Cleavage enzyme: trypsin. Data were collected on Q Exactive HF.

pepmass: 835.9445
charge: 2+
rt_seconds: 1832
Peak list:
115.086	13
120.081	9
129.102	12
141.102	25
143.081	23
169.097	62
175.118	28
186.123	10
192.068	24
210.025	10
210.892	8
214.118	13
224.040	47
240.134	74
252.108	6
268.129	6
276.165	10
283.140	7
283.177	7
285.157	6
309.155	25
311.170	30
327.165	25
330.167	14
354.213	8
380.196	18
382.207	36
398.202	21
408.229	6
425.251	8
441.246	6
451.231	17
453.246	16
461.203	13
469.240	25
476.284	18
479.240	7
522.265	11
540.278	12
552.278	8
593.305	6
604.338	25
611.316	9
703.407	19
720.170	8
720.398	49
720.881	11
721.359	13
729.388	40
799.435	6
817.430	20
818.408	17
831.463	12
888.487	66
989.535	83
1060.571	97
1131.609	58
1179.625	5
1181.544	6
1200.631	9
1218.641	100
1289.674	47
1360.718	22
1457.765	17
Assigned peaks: 175.118 y_1+ +R, 276.165 y_2+ +T, 476.284 y_4+ +SL, 604.338 y_5+ +Q, 703.407 y_6+ +V, 831.463 y_7+ +Q, 888.487 y_8+ +G, 989.535 y_9+ +T, 1060.571 y_10+ +A, 1131.609 y_11+ +A, 1218.641 y_12+ +S, 1289.674 y_13+ +A, 1360.718 y_14+ +A, 1457.765 y_15+ +P, 729.388 y_15++, 143.081 b_2+ +AA, 214.118 b_3+ +A, 311.170 b_4+ +P, 382.207 b_5+ +A, 453.246 b_6+ +A, 540.278 b_7+ +S, 611.316 b_8+ +A, 1200.631 y_12-H2O+, 522.265 b_7-H2O+, 593.305 b_8-H2O+, 115.086 a_2+, 186.123 a_3+, 283.177 a_4+, 354.213 a_5+, 425.251 a_6+, 141.102 int. AP-CO, 169.097 int. AP, 240.134 int. AAP, 285.157 int. GQV, 327.165 int. PAAS, 398.202 int. PAASA, 469.240 int. PAASAA
Potential peptides:
#1 AAAPAASAATGQVQSLTR [99%]
PTMs: none
Formula: C69H119N23O25
Calculated monoisotopic mass: 1669.8747 Da
Precursor error: -0.2 ppm
Intensity explained: 74%
Cleavages seen: 15 of 17
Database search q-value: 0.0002
Observed mass: 1669.874 Da